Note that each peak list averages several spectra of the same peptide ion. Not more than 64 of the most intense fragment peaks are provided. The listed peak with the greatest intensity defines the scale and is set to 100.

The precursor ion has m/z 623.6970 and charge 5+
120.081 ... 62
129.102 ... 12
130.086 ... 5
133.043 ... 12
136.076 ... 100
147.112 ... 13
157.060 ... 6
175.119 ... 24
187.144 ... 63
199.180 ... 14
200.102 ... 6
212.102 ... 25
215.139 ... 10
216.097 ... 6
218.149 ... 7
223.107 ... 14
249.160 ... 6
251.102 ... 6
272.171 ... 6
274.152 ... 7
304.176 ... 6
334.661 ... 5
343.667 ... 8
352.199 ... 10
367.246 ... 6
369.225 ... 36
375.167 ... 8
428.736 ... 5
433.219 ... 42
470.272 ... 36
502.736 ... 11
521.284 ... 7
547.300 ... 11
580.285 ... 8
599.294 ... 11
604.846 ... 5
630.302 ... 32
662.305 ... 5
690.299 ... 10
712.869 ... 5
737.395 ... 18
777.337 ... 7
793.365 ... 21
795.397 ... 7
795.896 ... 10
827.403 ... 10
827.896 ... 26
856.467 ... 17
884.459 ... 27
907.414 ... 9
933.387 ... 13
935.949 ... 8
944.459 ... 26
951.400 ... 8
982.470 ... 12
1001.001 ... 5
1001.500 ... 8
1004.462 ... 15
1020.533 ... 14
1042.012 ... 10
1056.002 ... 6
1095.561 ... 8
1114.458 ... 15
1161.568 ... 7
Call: RFEPC[Carbamidomethyl]SSSYLPLRPSEGFPNYC[Carbamidomethyl]TPPR, 99%
PTMs: carbamidomethylation on C5 and carbamidomethylation on C22
Source protein: Keratinocyte proline-rich protein (KPRP, Q5T749)
Location: 274-299
Stretches of unproven order: R1-F2, P4-C5, P11-G17
Fragment annotation:
136.076 Y immonium
120.081 F immonium
433.219 b(3)
369.225 y(3)
470.272 y(4)
630.302 y(5)
944.459 y(16)^2
212.102 internal PN
175.119 y(1)
793.365 y(6)
1004.462 y(8)
1114.458 b(9)
223.107 internal SY-CO
933.387 b(8)-H2O
982.470 b(17)^2
133.043 C(cam) immonium
502.736 y(8)^2
690.299 b(5)
352.199 y(3)-NH3
907.414 y(7)
1001.500 y(17)^2+i
951.400 b(8)
375.167 internal PNY
935.949 y(16)-NH3^2
777.337 b(6)
272.171 y(2)
251.102 internal SY
1056.002 b(18)^2
304.176 b(2)
367.246 internal PLR
662.305 a(5)
1001.001 y(17)^2

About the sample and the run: The sample was prepared from Homo sapiens. The peptide ions were fragmented by HCD.